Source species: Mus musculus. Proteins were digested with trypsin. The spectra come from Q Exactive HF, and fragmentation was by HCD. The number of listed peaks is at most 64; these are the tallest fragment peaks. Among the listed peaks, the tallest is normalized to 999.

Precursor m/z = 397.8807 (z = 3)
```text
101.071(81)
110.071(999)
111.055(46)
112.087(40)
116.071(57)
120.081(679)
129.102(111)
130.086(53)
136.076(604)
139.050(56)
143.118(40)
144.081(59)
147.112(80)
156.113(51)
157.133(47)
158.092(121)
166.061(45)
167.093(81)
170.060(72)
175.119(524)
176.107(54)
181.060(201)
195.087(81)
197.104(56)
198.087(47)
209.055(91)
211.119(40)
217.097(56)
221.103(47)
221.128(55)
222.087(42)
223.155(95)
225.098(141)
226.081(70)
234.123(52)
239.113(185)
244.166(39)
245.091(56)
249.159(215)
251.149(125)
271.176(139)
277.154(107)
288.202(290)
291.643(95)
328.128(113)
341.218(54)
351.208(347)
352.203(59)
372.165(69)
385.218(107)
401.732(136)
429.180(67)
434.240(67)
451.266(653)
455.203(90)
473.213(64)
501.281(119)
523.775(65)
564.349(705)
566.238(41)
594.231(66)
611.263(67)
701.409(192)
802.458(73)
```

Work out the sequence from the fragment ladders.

At charge 3+, a precursor m/z of 397.8807 gives a neutral mass of 1190.620 Da.

y ladder (C-terminus first), start = water + proton (19.018):
y1 175.119: +156.101 = R
y2 288.202: +113.083 = L/I
y3 451.266: +163.064 = Y
y4 564.349: +113.083 = L/I
y5 701.409: +137.060 = H
y6 802.458: +101.049 = T
The whole peptide (MH+) lies 389.17 above the last y ion, matching an open gap

Sequence with mass gaps: [389.17]THLYLR. L stands for leucine or isoleucine, which have the same mass.

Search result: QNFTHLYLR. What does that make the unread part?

The gap of 389.17 is QNF, calculated 389.170.
Peptide mass: 1190.620 Da (calculated).

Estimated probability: 99%
Assigned peaks: 175.119 = y1, 288.202 = y2, 451.266 = y3, 564.349 = y4, 701.409 = y5, 351.208 = y5++, 802.458 = y6, 401.732 = y6++, 158.092 = y1-NH3, 271.176 = y2-NH3, 434.240 = y3-NH3, 523.775 = y8-NH3++, 225.098 = b2-H2O, 226.081 = b2-NH3, 372.165 = b3-H2O, 473.213 = b4-H2O, 101.071 = a1, 211.119 = TH-CO internal, 221.103 = TH-H2O internal, 223.155 = HL-CO internal, 239.113 = TH internal, 249.159 = LY-CO internal, 251.149 = HL internal, 277.154 = LY internal, 110.071 = imm(H), 112.087 = imm(R-NH3), 120.081 = imm(F), 136.076 = imm(Y)